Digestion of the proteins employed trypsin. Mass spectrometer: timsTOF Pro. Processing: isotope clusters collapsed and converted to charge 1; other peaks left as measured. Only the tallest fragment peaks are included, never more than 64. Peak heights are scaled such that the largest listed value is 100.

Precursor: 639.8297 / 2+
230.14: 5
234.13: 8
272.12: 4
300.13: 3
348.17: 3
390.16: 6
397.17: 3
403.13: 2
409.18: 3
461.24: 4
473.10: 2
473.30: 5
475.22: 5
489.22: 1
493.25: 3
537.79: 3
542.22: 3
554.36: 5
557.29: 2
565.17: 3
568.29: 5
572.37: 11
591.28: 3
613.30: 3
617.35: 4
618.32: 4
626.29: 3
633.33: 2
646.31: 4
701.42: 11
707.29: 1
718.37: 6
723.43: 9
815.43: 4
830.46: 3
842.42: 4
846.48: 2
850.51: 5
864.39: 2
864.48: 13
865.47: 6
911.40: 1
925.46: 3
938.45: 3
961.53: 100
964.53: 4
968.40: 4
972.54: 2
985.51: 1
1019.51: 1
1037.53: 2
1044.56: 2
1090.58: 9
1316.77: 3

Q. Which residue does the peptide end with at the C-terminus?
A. K = lysine.

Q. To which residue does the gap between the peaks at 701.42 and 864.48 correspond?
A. Here the gap is 163.06, a match for tyrosine (Y) with its residue mass of 163.06.

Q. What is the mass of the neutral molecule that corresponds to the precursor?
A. 1277.645 Da. Working: subtract the proton mass 1.00728 from the m/z, then multiply by 2.

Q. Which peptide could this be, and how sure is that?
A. STEPYEVTKPK
Confidence: 0.99

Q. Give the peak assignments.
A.
473.30: y4
572.37: y5
701.42: y6
864.48: y7
961.53: y8
1090.58: y9
707.29: b6
554.36: y5-H2O
846.48: y7-H2O
397.17: b4-H2O